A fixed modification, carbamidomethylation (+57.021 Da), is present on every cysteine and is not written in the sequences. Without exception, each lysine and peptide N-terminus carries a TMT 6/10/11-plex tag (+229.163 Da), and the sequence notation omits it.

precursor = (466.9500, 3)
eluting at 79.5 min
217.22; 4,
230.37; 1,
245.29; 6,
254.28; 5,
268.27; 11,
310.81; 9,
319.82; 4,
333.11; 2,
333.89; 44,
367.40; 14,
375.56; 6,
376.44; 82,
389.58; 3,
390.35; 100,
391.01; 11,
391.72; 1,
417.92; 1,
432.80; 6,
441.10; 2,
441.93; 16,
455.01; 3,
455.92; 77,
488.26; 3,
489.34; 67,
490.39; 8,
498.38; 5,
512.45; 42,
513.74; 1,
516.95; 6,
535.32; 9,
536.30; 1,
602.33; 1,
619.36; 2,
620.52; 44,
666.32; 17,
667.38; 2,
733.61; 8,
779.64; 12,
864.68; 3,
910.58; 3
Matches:
#1 HPAMIMLK [very strong]
Chemical formula: C58[13C]8H113N13[15N]2O13S2
Error: -0.8 ppm
Explained intensity: 89%
Backbone bonds with an ion: 6 of 7
Organism: Paratrimastix pyriformis
Interpreted peaks:
217.22; 4 "unassigned",
230.37; 1 "unassigned",
245.29; 6 "y2^2",
254.28; 5 "unassigned",
268.27; 11 "b3^2",
310.81; 9 "y3^2",
319.82; 4 "unassigned",
333.11; 2 "unassigned",
333.89; 44 "b4^2",
367.40; 14 "b1 or y4^2",
375.56; 6 "unassigned",
376.44; 82 "y1",
389.58; 3 "unassigned",
390.35; 100 "b5^2",
391.01; 11 "unassigned",
391.72; 1 "unassigned",
417.92; 1 "unassigned",
432.80; 6 "y5^2",
441.10; 2 "unassigned",
441.93; 16 "unassigned",
455.01; 3 "unassigned",
455.92; 77 "b6^2",
488.26; 3 "unassigned",
489.34; 67 "y2",
490.39; 8 "y2 13C",
498.38; 5 "unassigned",
512.45; 42 "b7^2",
513.74; 1 "unassigned",
516.95; 6 "y7^2",
535.32; 9 "b3",
536.30; 1 "b3 13C",
602.33; 1 "unassigned",
619.36; 2 "unassigned",
620.52; 44 "y3",
666.32; 17 "b4",
667.38; 2 "b4 13C",
733.61; 8 "y4",
779.64; 12 "b5",
864.68; 3 "y5",
910.58; 3 "b6"

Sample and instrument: Material from Paratrimastix pyriformis was analysed. Recorded for this sample: material: cells; tmt channels: differential centrifugation subcellular fractions (LOPIT). The sample was digested using trypsin. Instrument = Orbitrap Fusion; fragmentation = CID. MS2 resolution: low (0.5 m/z tolerance).